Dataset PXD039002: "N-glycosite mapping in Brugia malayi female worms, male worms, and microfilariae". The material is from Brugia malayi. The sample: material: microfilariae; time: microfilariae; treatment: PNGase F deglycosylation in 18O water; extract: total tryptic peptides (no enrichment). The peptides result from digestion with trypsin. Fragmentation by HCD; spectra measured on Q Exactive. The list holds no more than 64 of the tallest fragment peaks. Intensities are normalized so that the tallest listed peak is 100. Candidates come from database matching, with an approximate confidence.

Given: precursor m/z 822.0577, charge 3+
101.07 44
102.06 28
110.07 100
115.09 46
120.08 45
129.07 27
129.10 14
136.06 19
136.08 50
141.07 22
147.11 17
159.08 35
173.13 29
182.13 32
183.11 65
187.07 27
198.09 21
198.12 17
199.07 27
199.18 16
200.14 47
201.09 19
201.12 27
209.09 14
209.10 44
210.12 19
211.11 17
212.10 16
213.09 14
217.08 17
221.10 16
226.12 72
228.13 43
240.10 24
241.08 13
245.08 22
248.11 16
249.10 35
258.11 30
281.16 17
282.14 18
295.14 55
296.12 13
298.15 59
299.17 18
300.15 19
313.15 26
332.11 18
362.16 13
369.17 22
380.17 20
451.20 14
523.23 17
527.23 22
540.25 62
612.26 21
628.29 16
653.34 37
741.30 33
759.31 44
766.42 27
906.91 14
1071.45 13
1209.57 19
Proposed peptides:
  QVASEDEPQSLADAEQLLNQHAA, probability 90%
Molecular formula: C102H162N30O41; Error: -0.0 ppm; Share of listed intensity explained: 49%
Fragment annotation: Imm-H at 110.07, y5 at 540.25, y3 at 298.15, internal PQS-H2O at 295.14, a2 at 200.14, b7 at 759.31, a1 at 101.07, b2 at 228.13, y6 at 653.34, b7-H2O at 741.30, internal ADA at 258.11, Imm-E at 102.06, y7 at 766.42, internal PQS at 313.15, b4-NH3 at 369.17, b6-H2O at 612.26, internal NQH at 380.17, b2-H2O at 210.12, internal LAD at 300.15, y11 at 1209.57, internal SED at 332.11, b3-NH3 at 282.14, b3 at 299.17, b3-H2O at 281.16, y5-NH3 at 523.23, b2-NH3 at 211.11, internal NQHA at 451.20, b10 at 1071.45